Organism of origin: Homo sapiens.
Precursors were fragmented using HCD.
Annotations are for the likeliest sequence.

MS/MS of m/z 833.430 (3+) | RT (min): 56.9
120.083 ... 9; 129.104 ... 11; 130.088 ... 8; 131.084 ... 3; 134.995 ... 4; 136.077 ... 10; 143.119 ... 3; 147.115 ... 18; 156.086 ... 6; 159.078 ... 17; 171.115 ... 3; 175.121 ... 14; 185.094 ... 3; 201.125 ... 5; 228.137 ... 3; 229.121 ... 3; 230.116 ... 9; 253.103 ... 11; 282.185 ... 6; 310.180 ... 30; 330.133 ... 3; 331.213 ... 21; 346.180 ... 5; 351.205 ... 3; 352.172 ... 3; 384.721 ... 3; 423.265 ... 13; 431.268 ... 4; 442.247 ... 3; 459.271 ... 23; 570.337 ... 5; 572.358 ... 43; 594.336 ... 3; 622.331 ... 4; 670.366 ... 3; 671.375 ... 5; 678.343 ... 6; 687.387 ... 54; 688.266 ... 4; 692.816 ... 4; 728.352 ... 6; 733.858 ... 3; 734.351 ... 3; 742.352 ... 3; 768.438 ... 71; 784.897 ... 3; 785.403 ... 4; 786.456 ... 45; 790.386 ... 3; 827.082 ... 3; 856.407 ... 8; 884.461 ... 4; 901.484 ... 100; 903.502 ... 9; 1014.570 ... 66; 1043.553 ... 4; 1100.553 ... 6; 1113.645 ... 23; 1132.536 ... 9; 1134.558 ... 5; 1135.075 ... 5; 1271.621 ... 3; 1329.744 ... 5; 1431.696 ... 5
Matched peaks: 175.12 = y1, 331.21 = y3, 459.27 = y4, 572.36 = y5, 687.39 = y6, 786.46 = y7, 901.48 = y8, 1014.57 = y9, 1113.65 = y10, 1043.55 = y18^2, 442.25 = y4-NH3, 670.37 = y6-NH3, 768.44 = y7-H2O, 884.46 = y8-NH3, 143.12 = AV-CO internal, 171.12 = AV internal, 201.13 = LD-CO internal, 228.14 = VQ internal, 229.12 = LD internal, 330.13 = DVD internal
ID: (+43.01)-AVQAVQAMNRIC(+57.02)VLDVDLQGVR
Reliability: fairly confident, 90%
Elemental formula: C104H180N34O33S2
Explained intensity: 63%
Cleavages seen: 10 of 21
From protein: Guanylate kinase (GUK1, Q16774)
Species: Homo sapiens
Measured neutral mass: 2497.268 Da